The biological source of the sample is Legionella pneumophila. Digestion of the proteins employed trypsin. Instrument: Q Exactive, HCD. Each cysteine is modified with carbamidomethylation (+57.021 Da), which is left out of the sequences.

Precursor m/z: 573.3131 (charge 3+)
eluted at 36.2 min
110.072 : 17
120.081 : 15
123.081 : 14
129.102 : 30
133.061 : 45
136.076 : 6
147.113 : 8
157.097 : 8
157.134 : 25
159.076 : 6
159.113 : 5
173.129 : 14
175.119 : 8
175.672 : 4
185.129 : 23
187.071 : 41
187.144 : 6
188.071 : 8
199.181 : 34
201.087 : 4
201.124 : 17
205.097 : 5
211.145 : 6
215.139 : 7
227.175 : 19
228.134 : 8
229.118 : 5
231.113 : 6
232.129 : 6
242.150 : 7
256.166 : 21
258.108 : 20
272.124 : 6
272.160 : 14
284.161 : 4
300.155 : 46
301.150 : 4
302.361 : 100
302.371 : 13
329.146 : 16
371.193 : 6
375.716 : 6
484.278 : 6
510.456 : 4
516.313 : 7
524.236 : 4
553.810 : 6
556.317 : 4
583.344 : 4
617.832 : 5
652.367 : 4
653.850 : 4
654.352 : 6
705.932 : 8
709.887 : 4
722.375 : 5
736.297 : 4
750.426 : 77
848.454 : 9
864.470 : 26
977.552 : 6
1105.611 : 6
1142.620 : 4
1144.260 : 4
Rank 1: GEIIAEGALNPHDILR
Reliability: secure
Mods: none; Monoisotopic mass: 1716.9159 Da; Mass error: +0.9 ppm; Matched intensity: 37%; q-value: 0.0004; From protein: DNA-directed RNA polymerase subunit beta' (rpoC, Q5ZYP9); Protein positions: 1200-1215; Neutral mass: 1716.917 Da
What each peak is:
imm. H: 110.072
a2+: 159.076
y1+: 175.119
b2+: 187.071
internal-GAL: 242.150
internal-AEG: 258.108
a3+: 272.160
b3+: 300.155
internal-AEGA: 329.146
internal-IAEG: 371.193
y6++: 375.716
b5+: 484.278
y4+: 516.313
y11++: 617.832
y13++: 709.887
y6+: 750.426
y7+: 864.470
y8+: 977.552
y10+: 1105.611